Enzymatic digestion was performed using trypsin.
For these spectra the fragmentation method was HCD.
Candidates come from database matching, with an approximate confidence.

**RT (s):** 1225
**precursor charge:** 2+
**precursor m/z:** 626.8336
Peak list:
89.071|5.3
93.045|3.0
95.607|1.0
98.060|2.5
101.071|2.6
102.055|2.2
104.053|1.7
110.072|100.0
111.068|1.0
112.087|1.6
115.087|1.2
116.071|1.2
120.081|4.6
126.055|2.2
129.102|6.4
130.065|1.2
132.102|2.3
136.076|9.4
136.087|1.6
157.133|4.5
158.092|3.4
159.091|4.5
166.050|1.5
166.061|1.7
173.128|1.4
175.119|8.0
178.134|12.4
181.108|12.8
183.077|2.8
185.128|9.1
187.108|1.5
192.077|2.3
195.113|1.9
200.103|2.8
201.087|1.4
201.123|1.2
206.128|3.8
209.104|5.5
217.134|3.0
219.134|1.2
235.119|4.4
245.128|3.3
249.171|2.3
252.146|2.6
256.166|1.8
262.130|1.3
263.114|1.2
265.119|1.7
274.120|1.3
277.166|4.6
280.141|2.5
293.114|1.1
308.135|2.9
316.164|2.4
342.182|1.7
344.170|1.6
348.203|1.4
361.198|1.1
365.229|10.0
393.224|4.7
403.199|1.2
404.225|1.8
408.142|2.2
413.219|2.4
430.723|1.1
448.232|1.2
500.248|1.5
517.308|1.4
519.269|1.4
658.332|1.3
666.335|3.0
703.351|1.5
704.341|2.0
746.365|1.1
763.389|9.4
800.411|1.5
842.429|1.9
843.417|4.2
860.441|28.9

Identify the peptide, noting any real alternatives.
LAAHPPFASWR
Confidence: 0.99

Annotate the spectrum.
y1	175.119
y2	361.198
y3	448.232
y4	519.269
y5	666.335
y6	763.389
y7	860.441
y7(2+)	430.723
b2	185.128
b3	256.166
b4	393.224
y1-NH3	158.092
y2-NH3	344.170
y6-NH3	746.365
y7-H2O	842.429
y7-NH3	843.417
a2	157.133
a4	365.229
internal-AH-CO	181.108
internal-PP	195.113
internal-AH	209.104
internal-PF-CO	217.134
internal-HP	235.119
internal-PF	245.128
internal-SW	274.120
internal-AAH	280.141
internal-PFA	316.164
internal-PPF	342.182
internal-PFAS	403.199
internal-PPFA	413.219
internal-PPFAS	500.248
immonium H	110.072
immonium R-NH3	112.087
immonium F	120.081
immonium W	159.091

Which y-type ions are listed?
y1, y2, y3, y4, y5, y6 and y7.

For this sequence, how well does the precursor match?
The m/z calculates to 626.8329, so the error is +1.1 ppm.

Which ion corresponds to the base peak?
The peak at m/z 110.072 is the ion immonium H, which here means the immonium ion of histidine.

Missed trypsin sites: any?
None.